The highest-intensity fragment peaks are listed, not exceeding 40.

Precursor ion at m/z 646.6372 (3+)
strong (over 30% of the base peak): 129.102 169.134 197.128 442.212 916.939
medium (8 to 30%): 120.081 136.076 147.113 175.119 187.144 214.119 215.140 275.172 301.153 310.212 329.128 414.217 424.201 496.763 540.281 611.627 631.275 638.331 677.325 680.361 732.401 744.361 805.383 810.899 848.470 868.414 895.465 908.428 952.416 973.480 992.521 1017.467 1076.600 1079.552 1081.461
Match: M(ox)GPTEVLIEM(ox)QDWTGAK
Posterior probability: 90%
Close rivals: -
PTMs: oxidation on M1 and oxidation on M10
Monoisotopic mass: 1936.8911 Da
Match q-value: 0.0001
Order taken from the database: M1-V6, D12-T14, G15-A16
Fragment annotation: 147.11 y1, 275.17 y3, 677.33 y6, 805.38 y7, 952.42 y8, 1081.46 y9, 631.28 b6, 744.36 b7, 129.10 y1-H2O, 1017.47 y9-CH4SO, 680.36 b7-CH4SO

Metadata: The origin of the sample is Dicentrarchus labrax. Sample details: material: blood serum. Enzymatic digestion was performed using trypsin. Acquisition instrument: Orbitrap Exploris 480.